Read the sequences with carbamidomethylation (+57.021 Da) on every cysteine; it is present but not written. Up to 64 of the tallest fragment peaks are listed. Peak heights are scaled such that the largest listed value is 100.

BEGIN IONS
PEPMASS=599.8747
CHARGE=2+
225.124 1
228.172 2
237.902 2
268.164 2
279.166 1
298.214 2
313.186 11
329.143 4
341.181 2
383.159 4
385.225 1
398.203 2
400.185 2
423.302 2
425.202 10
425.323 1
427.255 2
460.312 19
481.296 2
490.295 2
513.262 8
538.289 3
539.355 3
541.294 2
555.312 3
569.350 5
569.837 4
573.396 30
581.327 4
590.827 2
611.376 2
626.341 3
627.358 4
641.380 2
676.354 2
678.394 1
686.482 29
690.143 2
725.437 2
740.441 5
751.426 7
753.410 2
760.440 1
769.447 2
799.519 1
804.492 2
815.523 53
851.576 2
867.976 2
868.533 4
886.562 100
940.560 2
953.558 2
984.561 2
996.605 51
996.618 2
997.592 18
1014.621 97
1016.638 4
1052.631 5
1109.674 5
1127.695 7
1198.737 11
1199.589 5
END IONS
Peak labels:
  460.312 y3 +K[hydroxyisobutyryl]VK
  573.396 y4 +L
  686.482 y5 +L
  815.523 y6 +E
  886.562 y7 +A
  1014.621 y8 +Q
  1127.695 y9 +I
  313.186 b3 +AIQ
  513.262 b5 +AE
  626.341 b6 +L
  953.558 b8 +LK[hydroxyisobutyryl]
  1052.631 b9 +V
  228.172 y2-H2O
  868.533 y7-H2O
  996.605 y8-H2O
  997.592 y8-NH3
  1109.674 y9-H2O
  1198.737 precursor
  329.143 internal QAE
  427.255 internal AELL
Assignment: AIQAELLK[hydroxyisobutyryl]VK - 0.90
Chemical formula: C55H99N13O16; Calculated mass: 1197.7333 Da; Backbone bonds with an ion: 9 of 9; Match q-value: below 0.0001; Source protein: Peptidyl-prolyl cis-trans isomerase D (Ppid, Q9CR16); Species: Mus musculus; Measured neutral mass: 1197.735 Da

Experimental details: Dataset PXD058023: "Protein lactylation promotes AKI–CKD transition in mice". This sample is of Mus musculus origin. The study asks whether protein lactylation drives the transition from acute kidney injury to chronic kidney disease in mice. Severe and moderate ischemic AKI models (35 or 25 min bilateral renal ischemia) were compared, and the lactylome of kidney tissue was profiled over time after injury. Peptides were produced with trypsin as the protease. Spectrometer: timsTOF Pro. Fragments with a clear isotope pattern were recalculated as singly charged ions.